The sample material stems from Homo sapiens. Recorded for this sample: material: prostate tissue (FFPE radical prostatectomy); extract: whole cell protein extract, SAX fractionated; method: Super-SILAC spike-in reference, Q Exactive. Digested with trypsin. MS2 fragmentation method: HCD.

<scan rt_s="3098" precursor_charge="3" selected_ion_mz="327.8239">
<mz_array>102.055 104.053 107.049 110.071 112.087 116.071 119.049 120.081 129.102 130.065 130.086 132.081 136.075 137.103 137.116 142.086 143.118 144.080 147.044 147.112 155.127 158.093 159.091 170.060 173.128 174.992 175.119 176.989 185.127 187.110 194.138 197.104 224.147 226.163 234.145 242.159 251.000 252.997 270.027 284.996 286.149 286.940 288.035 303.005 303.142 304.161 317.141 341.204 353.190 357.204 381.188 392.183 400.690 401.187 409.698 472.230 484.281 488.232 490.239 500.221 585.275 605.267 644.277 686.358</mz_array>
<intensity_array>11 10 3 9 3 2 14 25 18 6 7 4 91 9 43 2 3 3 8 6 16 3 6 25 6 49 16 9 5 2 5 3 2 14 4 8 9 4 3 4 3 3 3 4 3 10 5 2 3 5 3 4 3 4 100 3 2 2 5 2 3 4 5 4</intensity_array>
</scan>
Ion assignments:
* 409.698 = y6(2+)
* 136.075 = imm. Y
* 175.119 = y1
* 102.055 = imm. E
* 304.161 = y2
* 159.091 = imm. W
* 490.239 = y3
* 401.187 = y6-17(2+)
* 605.267 = y4
* 400.690 = y6-18(2+)
* 286.149 = y2-18
* 472.230 = y3-18
* 158.093 = y1-17
* 112.087 = imm. R-17
* 381.188 = y5(2+)
Shortlist: {"YGRDWER": 0.99}
Elemental formula: C43H60N14O13
Precursor mass error: +3.5 ppm
Matched intensity: 40%
Backbone bonds with an ion: 6 of 6
Protein: 7-dehydrocholesterol reductase (DHCR7, Q9UBM7)